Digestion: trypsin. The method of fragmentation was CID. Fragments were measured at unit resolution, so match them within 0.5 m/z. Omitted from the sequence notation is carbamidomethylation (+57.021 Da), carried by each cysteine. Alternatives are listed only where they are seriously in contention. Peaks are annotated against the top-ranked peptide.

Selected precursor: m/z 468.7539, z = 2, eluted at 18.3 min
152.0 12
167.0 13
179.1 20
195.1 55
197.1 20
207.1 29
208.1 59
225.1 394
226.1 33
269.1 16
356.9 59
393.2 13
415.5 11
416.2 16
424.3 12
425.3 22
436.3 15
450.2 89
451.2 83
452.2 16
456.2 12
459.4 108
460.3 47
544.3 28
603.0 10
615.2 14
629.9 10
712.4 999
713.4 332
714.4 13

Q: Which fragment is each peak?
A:
m/z 544.3: y6+
m/z 712.4: y8+
m/z 356.9: y8++
m/z 425.3: y9++
m/z 225.1: b2+
m/z 450.2: b5+
m/z 207.1: b2-H2O+
m/z 208.1: b2-NH3+
m/z 197.1: a2+
m/z 459.4: precursor-H2O++
m/z 713.4: y8+ iso1

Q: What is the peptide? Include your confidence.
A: {"SHPAGALGAR": 0.99}

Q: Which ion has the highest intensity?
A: The signal at m/z 712.4 corresponds to y8+, namely the last 8 residues (PAGALGAR), charge 1+.

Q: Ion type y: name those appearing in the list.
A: y6, y8 and y9.

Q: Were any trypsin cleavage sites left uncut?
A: None.